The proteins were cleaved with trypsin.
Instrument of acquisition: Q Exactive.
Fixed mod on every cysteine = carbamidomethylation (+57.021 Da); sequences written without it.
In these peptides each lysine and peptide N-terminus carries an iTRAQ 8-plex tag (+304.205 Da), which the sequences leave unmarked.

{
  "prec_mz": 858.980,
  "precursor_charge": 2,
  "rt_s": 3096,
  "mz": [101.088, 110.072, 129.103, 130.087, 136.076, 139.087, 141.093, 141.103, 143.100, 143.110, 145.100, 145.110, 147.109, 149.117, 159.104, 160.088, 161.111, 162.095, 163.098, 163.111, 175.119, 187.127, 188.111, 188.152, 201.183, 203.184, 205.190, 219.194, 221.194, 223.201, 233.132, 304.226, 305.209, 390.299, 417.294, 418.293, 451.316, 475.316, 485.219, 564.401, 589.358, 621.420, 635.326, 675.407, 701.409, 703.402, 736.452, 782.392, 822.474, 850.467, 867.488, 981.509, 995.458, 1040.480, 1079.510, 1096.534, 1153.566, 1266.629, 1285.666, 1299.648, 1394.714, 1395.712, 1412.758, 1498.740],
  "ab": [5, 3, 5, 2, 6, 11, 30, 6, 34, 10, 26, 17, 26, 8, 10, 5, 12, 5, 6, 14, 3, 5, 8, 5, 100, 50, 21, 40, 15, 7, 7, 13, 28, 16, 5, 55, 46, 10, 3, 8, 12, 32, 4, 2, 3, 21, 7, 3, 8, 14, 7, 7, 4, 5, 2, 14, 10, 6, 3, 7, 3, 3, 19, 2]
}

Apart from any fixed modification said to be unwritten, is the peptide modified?
Nope.

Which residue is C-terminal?
Lysine, K.

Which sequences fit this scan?
* IGNNFMDGLK - 0.99

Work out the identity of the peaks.
305.209 [cleaved tag] | 390.299 [a1+] | 418.293 [b1+] | 451.316 [y1+] | 475.316 [b2+] | 564.401 [y2+] | 589.358 [b3+] | 621.420 [y3+] | 675.407 [a4+] | 703.402 [b4+] | 736.452 [y4+] | 822.474 [a5+] | 850.467 [b5+] | 867.488 [y5+] | 981.509 [b6+] | 1079.510 [b7-NH3+] | 1096.534 [b7+] | 1153.566 [b8+] | 1266.629 [b9+] | 1299.648 [y9+]

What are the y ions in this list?
y1, y2, y3, y4, y5 and y9.

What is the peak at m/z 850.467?
The peak at m/z 850.467 is b5+: the first 5 residues (IGNNF), charge 1+.

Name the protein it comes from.
Calponin-1 (CNN1, P51911), residues 46 to 55.

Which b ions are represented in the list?
b1, b2, b3, b4, b5, b6, b7, b8 and b9.